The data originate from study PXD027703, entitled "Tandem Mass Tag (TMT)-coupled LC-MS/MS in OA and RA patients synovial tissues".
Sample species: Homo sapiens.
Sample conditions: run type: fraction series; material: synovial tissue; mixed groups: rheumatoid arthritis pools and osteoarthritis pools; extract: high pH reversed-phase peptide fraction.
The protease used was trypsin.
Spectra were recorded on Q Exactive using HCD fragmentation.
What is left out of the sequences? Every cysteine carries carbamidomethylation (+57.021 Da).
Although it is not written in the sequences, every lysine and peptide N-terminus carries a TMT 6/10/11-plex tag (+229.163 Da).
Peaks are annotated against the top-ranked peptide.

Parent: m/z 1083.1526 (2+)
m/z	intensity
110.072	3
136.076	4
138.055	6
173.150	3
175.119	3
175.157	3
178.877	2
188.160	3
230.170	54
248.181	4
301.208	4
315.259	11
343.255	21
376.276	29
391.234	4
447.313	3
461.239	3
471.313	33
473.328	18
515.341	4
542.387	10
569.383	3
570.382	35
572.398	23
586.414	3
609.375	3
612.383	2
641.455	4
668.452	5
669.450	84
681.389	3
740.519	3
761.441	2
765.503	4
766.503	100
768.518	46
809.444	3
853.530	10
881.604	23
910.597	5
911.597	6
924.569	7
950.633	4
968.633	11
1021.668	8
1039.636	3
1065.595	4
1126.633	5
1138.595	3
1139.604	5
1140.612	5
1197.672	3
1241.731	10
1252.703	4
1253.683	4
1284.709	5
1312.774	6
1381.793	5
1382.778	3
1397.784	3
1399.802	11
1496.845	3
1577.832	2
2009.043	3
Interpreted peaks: 376.276: y1 | 572.398: y3 | 766.503: y5 | 853.530: y6 | 924.569: y7 | 1126.633: y9 | 1197.672: y10 | 1284.709: y11 | 1397.784: y12 | 343.255: b1 | 471.313: b2 | 570.382: b3 | 669.450: b4 | 768.518: b5 | 881.604: b6 | 968.633: b7 | 1241.731: b10 | 1312.774: b11 | 1399.802: b12 | 1496.845: b13 | 950.633: b7-H2O | 1021.668: b8-H2O | 1381.793: b12-H2O | 1382.778: b12-NH3 | 315.259: a1 | 542.387: a3 | 641.455: a4 | 740.519: a5 | 391.234: PPPV internal | 230.170: whole tag
What it could be:
  IQVVVLSASDASPPPVK (0.99)
PTMs: only the fixed ones
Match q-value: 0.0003
Species: Homo sapiens
Stretches of unproven order: S9-D10, P15-V16